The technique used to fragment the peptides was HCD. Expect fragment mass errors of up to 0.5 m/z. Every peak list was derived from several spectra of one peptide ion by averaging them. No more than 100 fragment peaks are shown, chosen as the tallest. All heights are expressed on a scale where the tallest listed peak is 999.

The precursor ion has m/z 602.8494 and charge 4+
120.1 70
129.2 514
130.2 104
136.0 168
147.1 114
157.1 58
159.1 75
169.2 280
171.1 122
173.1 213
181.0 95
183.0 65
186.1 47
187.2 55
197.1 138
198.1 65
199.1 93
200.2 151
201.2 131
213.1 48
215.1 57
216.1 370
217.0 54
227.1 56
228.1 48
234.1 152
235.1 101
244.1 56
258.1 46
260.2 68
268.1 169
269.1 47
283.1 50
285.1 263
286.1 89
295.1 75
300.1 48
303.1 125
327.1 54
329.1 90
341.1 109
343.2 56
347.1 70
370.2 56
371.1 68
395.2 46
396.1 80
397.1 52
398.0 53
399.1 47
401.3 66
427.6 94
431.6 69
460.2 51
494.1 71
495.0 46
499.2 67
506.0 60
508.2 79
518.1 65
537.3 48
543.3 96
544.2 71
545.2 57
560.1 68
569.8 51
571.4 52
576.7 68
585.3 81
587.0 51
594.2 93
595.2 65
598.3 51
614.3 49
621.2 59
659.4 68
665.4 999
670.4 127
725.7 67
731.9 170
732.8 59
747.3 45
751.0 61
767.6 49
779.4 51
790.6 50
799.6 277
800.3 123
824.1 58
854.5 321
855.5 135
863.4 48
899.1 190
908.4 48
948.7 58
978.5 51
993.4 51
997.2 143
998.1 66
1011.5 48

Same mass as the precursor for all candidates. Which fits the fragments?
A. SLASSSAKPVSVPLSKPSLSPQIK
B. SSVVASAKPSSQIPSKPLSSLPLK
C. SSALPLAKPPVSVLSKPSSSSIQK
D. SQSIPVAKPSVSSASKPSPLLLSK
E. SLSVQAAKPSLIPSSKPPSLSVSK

D, peptide SQSIPVAKPSVSSASKPSPLLLSK. Looking at matched b and y ions, we get 14 for A, 8 for B, 5 for C, 20 for D and 6 for E.

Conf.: high, 99%
Assigned peaks: 129.2: y1-H2O, 147.1: y1, 199.1: b2-NH3, 216.1: b2, 234.1: y2, 285.1: b3-H2O, 303.1: b3, 329.1: y3-H2O, 347.1: y3, 460.2: y4, 614.3: y12++, 665.4: y20+++ or b7-H2O, 670.4: y6, 731.9: y22+++, 751.0: y15++, 799.6: y16++, 854.5: y8, 855.5: y8 isotope, 899.1: y18++, 908.4: b9, 978.5: b10-NH3, 997.2: y20++